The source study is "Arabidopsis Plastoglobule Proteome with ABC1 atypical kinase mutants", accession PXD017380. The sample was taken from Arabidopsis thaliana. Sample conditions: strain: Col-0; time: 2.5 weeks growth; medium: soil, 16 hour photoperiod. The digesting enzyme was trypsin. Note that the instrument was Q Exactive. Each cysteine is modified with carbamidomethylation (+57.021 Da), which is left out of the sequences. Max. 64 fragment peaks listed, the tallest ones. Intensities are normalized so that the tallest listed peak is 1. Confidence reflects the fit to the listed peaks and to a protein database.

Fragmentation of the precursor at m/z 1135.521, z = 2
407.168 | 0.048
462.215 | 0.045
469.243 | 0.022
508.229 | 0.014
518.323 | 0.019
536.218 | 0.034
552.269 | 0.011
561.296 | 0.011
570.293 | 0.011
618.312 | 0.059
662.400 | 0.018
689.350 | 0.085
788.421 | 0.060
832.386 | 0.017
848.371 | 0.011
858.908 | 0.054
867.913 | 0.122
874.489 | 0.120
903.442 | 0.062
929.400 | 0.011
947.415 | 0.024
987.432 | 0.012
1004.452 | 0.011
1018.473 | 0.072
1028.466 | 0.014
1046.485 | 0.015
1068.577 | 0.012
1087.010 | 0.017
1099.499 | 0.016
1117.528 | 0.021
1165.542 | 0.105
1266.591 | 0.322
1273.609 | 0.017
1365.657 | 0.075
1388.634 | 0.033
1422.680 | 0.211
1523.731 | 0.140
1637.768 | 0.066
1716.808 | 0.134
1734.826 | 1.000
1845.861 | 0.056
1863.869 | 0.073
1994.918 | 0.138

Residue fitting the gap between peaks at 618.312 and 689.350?
The gap comes to 71.038. The residue that fits is alanine (A), residue mass 71.037.

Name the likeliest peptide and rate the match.
  FQMEPNTGVTFDDVAGVDEAK (99%)

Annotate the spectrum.
462.215 y4
469.243 PNTGV internal
536.218 b4
561.296 y5
570.293 PNTGVT internal
618.312 y6
689.350 y7
788.421 y8
848.371 b7
858.908 y17-H2O²⁺
867.913 y17²⁺
903.442 y9
987.432 b9-NH3
1004.452 b9
1018.473 y10
1165.542 y11
1266.591 y12
1365.657 y13
1422.680 y14
1523.731 y15
1637.768 y16
1716.808 y17-H2O
1734.826 y17
1845.861 y18-H2O
1863.869 y18
1994.918 y19

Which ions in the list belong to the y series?
y4, y5, y6, y7, y8, y9, y10, y11, y12, y13, y14, y15, y16, y17, y18 and y19.

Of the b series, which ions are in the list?
b4, b7 and b9.

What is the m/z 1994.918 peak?
The ion observed at m/z 1994.918 is y19. It represents the last 19 residues (MEPNTGVTFDDVAGVDEAK), charge 1+.